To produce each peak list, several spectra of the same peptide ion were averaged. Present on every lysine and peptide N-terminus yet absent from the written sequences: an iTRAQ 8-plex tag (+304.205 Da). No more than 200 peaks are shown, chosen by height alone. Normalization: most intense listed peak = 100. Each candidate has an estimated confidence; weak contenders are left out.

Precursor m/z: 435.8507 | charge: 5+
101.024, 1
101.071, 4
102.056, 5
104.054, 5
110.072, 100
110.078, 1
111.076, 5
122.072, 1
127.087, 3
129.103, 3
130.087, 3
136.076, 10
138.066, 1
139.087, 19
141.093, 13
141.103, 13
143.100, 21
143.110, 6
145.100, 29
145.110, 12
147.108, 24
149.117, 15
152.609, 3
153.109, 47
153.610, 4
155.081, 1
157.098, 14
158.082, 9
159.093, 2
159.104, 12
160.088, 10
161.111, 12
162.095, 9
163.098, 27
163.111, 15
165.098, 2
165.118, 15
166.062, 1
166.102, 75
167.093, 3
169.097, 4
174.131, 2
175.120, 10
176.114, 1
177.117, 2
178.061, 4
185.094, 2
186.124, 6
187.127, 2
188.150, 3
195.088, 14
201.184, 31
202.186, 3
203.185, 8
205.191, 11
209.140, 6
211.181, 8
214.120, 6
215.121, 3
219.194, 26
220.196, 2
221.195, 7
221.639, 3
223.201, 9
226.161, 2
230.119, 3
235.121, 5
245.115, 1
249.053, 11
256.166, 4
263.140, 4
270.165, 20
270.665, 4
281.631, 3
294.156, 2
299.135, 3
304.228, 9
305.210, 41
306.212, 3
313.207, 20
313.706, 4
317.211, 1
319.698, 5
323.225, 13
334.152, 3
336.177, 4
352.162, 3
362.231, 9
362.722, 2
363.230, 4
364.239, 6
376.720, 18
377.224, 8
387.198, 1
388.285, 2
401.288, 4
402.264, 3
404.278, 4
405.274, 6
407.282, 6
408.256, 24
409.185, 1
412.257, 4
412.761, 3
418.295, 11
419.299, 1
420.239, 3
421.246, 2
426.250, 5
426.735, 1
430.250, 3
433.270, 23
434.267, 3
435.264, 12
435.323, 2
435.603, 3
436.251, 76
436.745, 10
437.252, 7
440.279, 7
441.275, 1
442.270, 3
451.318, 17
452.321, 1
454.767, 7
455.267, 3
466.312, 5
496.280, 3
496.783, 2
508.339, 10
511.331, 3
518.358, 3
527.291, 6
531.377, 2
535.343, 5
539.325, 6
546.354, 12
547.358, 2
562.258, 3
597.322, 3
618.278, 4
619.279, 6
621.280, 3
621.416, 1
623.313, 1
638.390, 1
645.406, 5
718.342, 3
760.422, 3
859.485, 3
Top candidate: PHVNVGTIGHVDHGK (confidence 99%)
Formula: C82[13C]14H155N29[15N]2O26 | Matched intensity: 23% | Cleavages seen: 12 of 14 | Order not fixed by the main ion series: T7-I8, G9-H10
Interpreted peaks:
110.07 imm. H
111.08 imm. H isotope
226.16 y1^2+
270.17 b2^2+
270.67 b2^2+ isotope
294.16 int GHV
305.21 cleaved tag
306.21 cleaved tag isotope
319.70 b3^2+
352.16 int HVD
376.72 b4^2+
377.22 b4^2+ isotope
402.26 b1
409.19 int GHVD
426.25 b5^2+
430.25 y5^2+
451.32 y1
452.32 y1 isotope
454.77 b6^2+
455.27 b6^2+ isotope
496.28 b7-H2O^2+
496.78 b7-H2O^2+ isotope
508.34 y2
511.33 a2
527.29 y7^2+
539.33 b2
638.39 b3
645.41 y3
760.42 y4
859.49 y5

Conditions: The sample was obtained from Escherichia coli. The fragmentation method was HCD.